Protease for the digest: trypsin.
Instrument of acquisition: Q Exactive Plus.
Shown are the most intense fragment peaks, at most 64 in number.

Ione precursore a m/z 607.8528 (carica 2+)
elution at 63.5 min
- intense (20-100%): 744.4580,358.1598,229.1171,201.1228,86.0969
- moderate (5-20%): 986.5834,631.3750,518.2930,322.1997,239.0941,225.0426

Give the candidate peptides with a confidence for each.
DLELLIQAATK, 99%

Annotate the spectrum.
201.12,a2
229.12,b2
86.10,L/I immonium
744.46,y7
358.16,b3
631.38,y6
518.29,y5
986.58,y9

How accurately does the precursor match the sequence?
Calculation gives m/z 607.8532, hence an error of -0.6 ppm.

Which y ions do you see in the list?
y5, y6, y7 and y9.

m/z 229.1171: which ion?
At m/z 229.1171 the ion is b2, which denotes the first 2 residues (DL), charge 1+.

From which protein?
Nucleobindin-1 (nucb1.L, A0A8J0T8A3), residues 180 to 190 (not unique: other genes encoding it, 3).